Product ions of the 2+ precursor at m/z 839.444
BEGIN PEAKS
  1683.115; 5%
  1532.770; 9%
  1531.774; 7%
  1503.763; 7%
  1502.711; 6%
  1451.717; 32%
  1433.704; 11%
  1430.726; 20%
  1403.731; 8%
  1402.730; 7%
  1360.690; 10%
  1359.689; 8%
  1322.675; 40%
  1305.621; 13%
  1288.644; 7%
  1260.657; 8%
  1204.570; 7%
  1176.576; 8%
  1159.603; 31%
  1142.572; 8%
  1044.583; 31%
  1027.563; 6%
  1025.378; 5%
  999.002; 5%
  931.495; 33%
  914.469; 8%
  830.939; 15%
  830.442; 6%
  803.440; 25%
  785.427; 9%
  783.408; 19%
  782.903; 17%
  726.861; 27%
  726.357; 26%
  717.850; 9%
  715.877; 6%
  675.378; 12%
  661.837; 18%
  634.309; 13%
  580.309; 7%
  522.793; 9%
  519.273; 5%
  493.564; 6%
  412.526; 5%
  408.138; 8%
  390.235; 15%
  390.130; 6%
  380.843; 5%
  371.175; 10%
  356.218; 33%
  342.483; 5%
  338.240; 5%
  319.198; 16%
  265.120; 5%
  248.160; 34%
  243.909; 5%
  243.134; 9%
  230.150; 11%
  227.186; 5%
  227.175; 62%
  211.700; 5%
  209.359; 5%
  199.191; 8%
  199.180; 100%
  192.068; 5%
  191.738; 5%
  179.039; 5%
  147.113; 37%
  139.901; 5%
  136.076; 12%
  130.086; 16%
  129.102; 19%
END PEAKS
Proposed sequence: LLEYDLQQREAATK, probability 0.99
Calculated monoisotopic mass: 1676.8733 Da
Explained intensity: 85%
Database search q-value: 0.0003
Specificity: one end was not made by the enzyme
Ions assigned: 129.102 [y1-18]; 130.086 [y1-17]; 136.076 [Imm-Y]; 147.113 [y1]; 199.180 [a2]; 227.175 [b2]; 230.150 [y2-18]; 243.134 [int(LE)]; 248.160 [y2]; 319.198 [y3]; 356.218 [b3]; 390.130 [int(EYD-18)]; 390.235 [y4]; 408.138 [int(EYD)]; 522.793 [y9(2+)]; 580.309 [b9(2+)]; 634.309 [b5]; 661.837 [y11(2+)]; 675.378 [y6]; 717.850 [y12-17(2+)]; 726.357 [y12(2+)]; 726.861 [y12(2+) iso1]; 782.903 [y13(2+)]; 783.408 [y13(2+) iso1]; 785.427 [y7-18]; 803.440 [y7]; 830.442 [precursor-18(2+)]; 830.939 [precursor-17(2+)]; 914.469 [y8-17]; 931.495 [y8]; 1027.563 [y9-17]; 1044.583 [y9]; 1142.572 [b9-17]; 1159.603 [b9]; 1260.657 [a10]; 1288.644 [b10]; 1322.675 [y11]; 1359.689 [b11]; 1360.690 [b11 iso1]; 1402.730 [a12]; 1403.731 [a12 iso1]; 1430.726 [b12]; 1433.704 [y12-18]; 1451.717 [y12]; 1531.774 [b13]; 1532.770 [b13 iso1]

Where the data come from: Digestion: trypsin. Fragmentation was carried out by HCD, with Orbitrap Exploris 480 as the instrument.